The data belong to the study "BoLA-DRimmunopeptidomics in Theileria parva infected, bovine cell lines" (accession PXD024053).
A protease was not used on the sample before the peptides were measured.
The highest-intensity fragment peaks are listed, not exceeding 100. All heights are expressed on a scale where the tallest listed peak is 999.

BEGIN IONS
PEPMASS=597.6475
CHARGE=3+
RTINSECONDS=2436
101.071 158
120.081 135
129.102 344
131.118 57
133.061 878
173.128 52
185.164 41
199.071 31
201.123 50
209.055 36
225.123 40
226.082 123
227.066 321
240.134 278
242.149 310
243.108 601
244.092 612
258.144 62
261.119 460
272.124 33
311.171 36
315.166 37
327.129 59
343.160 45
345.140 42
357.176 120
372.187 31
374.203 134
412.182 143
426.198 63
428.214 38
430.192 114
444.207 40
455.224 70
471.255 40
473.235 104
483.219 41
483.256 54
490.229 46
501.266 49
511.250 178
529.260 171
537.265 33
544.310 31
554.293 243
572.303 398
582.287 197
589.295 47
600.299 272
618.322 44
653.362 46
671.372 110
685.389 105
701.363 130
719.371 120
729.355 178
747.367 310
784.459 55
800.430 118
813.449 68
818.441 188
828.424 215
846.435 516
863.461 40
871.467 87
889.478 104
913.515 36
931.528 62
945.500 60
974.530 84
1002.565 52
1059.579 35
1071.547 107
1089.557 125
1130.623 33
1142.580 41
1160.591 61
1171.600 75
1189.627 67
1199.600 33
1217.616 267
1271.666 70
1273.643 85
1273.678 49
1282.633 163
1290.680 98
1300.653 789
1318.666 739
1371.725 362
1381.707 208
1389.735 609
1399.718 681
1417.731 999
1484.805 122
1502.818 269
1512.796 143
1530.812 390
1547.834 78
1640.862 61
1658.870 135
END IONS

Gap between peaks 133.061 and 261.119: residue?
Gap: 128.058 | Match: glutamine (Q) | Residue mass: 128.059

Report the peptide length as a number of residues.
The peptide has 16 residues.

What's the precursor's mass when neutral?
The value is 1789.921 Da, the product of (m/z − 1.00728) and 3.

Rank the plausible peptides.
{"EKGDVAFVKDQTVIQN": "99%"}

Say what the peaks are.
133.061 is y1; 261.119 is y2; 374.203 is y3; 945.500 is y8; 258.144 is b2; 315.166 is b3; 430.192 is b4; 529.260 is b5; 600.299 is b6; 747.367 is b7; 846.435 is b8; 974.530 is b9; 1089.557 is b10; 1217.616 is b11; 1318.666 is b12; 1417.731 is b13; 1530.812 is b14; 1658.870 is b15; 243.108 is y2-H2O; 244.092 is y2-NH3; 357.176 is y3-NH3; 240.134 is b2-H2O; 412.182 is b4-H2O; 511.250 is b5-H2O; 582.287 is b6-H2O; 729.355 is b7-H2O; 828.424 is b8-H2O; 1071.547 is b10-H2O; 1199.600 is b11-H2O; 1300.653 is b12-H2O; 1399.718 is b13-H2O; 1512.796 is b14-H2O; 1640.862 is b15-H2O; 501.266 is a5; 572.303 is a6; 719.371 is a7; 818.441 is a8; 1189.627 is a11; 1389.735 is a13; 1502.818 is a14; 173.128 is int TV-CO; 201.123 is int TV; 242.149 is int IQ; 272.124 is int GDV; 327.129 is int DQT-H2O; 343.160 is int GDVA; 345.140 is int DQT; 372.187 is int KDQ; 444.207 is int DQTV; 471.255 is int VKDQ; 473.235 is int KDQT; 101.071 is imm(Q); 120.081 is imm(F)